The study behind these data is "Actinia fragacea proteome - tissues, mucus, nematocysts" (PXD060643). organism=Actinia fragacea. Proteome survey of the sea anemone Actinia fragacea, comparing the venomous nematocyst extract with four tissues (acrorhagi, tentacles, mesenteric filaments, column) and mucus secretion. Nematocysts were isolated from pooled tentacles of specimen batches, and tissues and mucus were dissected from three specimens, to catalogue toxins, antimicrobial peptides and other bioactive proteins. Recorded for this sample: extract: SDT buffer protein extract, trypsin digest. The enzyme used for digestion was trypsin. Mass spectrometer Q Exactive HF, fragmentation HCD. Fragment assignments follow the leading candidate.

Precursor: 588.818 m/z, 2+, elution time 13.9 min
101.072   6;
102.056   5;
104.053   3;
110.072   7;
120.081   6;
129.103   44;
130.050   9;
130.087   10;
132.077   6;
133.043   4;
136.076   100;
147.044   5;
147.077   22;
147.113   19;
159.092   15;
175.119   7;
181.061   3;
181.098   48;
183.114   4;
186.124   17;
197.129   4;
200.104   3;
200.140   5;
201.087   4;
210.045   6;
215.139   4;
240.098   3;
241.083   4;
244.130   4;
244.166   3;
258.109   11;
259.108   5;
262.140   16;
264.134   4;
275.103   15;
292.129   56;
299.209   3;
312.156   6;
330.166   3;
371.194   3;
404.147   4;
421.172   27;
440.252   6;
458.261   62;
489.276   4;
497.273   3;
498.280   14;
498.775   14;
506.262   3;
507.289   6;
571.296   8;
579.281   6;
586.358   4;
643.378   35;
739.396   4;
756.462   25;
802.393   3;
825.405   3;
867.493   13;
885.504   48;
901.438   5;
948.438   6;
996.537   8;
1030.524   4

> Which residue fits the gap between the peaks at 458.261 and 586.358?
A residue mass of 128.095, that of lysine (K), matches the observed gap of 128.097.

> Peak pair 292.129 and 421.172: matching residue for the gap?
Subtraction gives 129.043, which matches the residue mass of glutamate (E) (129.043).

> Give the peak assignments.
101.07 (imm(Q)) | 102.06 (imm(E)) | 129.10 (y1-H2O+) | 130.09 (y1-NH3+) | 136.08 (imm(Y)) | 147.11 (y1+) | 186.12 (internal-GK) | 197.13 (internal-PV) | 240.10 (internal-QE-H2O) | 244.13 (y2-H2O+) | 258.11 (internal-QE) | 262.14 (y2+) | 264.13 (a2+) | 275.10 (b2-NH3+) | 292.13 (b2+) | 299.21 (internal-IGK) | 312.16 (internal-PVD) | 371.19 (internal-QEI) | 404.15 (b3-NH3+) | 421.17 (b3+) | 440.25 (y4-H2O+) | 458.26 (y4+) | 498.28 (y9-H2O++) | 498.78 (y9-NH3++) | 507.29 (y9++) | 586.36 (y5+) | 643.38 (y6+) | 756.46 (y7+) | 867.49 (y8-H2O+) | 885.50 (y8+) | 996.54 (y9-NH3+) | 1030.52 (b9+)

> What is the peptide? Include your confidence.
YQEIGKPVDK
Assignment confidence: 0.99

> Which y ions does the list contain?
y1, y2, y4, y5, y6, y7, y8 and y9.